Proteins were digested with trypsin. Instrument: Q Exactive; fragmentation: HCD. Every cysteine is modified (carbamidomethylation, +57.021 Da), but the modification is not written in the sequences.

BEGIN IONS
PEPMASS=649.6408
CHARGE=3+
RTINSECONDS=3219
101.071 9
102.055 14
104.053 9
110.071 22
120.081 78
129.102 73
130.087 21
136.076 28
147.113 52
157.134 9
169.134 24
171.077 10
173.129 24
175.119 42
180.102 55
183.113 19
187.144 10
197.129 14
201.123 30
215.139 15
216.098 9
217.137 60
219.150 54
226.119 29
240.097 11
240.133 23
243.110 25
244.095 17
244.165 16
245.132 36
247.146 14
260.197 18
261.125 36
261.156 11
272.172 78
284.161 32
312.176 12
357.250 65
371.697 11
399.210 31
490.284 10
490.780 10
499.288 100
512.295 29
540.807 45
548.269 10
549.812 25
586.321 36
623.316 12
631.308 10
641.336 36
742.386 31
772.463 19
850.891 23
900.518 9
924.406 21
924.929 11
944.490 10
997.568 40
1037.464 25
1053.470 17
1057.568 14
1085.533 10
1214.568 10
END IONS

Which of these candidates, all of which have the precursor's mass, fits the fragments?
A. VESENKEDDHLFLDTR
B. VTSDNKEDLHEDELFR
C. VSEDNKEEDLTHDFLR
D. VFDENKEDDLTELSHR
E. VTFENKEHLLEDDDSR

D. In terms of matched b and y ions, the counts are 2 for A, 3 for B, 2 for C, 11 for D and 3 for E.

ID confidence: firm, 99%
Peaks accounted for: 102.055 immonium E, 110.071 immonium H, 120.081 immonium F, 175.119 y1, 219.150 a2, 247.146 b2, 312.176 y2, 371.697 y6 2+, 399.210 y3, 512.295 y4, 641.336 y5, 742.386 y6, 850.891 y14 2+, 1085.533 y9, 1214.568 y10